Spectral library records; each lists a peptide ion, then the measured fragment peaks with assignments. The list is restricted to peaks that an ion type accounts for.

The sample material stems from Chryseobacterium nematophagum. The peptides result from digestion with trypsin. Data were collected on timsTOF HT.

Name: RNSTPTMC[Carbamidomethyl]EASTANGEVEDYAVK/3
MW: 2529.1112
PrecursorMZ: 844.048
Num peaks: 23
459.229 240 b4
595.310 178 y5
618.259 215 b11^2+
657.330 227 b6
724.353 395 y6
788.363 342 b7
823.415 444 y7
952.462 178 y8
1009.484 477 y9
1077.445 428 b9
1123.527 618 y10
1148.480 999 b10
1194.558 285 y11
1217.506 264 b11-H2O
1235.518 370 b11
1295.617 213 y12
1318.553 784 b12-H2O
1389.591 924 b13-H2O
1407.599 303 b13
1503.628 121 b14-H2O
1521.644 324 b14
1578.663 275 b15
2384.011 193 b22
Certainty: 99%

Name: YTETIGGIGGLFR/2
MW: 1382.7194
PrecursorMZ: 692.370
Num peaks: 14
376.149 53 b3-H2O
477.199 130 b4-H2O
492.291 28 y4
495.209 81 b4
549.315 171 y5
590.282 66 b5-H2O
662.400 27 y6
683.362 31 precursor-H2O^2+
719.420 181 y7
776.441 999 y8
889.526 278 y9
990.575 195 y10
1119.614 155 y11
1220.659 34 y12
Certainty: 99%

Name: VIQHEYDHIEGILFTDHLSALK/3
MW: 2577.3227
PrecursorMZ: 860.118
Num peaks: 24
511.744 193 b8^2+
607.324 128 b5
632.800 220 b10^2+
661.324 128 b11^2+
668.410 157 y6
884.487 237 y8
885.409 146 b7
1022.466 144 b8
1031.548 215 y9
1135.552 310 b9
1144.640 470 y10
1264.600 437 b10
1321.620 999 b11
1406.709 469 a12
1434.705 987 b12
1547.785 572 b13
1694.864 137 b14
1972.030 131 y17
2101.065 176 y18
2238.122 802 y19
2301.147 189 b20-H2O
2319.132 133 b20
2348.154 513 y20-H2O
2366.185 563 y20
Certainty: 99%

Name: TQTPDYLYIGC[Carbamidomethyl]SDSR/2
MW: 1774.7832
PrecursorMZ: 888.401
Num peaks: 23
230.114 51 b2
314.131 67 b3-NH3
331.160 201 b3
464.211 62 y4
489.235 50 PDYL internal
525.235 41 b5-H2O
624.239 88 y5
681.262 789 y6
688.292 57 b6-H2O
706.310 113 b6
794.345 282 y7
801.380 94 b7-H2O
819.388 175 b7
957.414 419 y8
964.429 60 b8-H2O
982.450 109 b8
1070.490 228 y9
1095.539 91 b9
1233.564 87 y10
1445.635 999 y12
1528.681 177 y13-H2O
1546.691 689 y13
1775.782 509 precursor
Certainty: 99%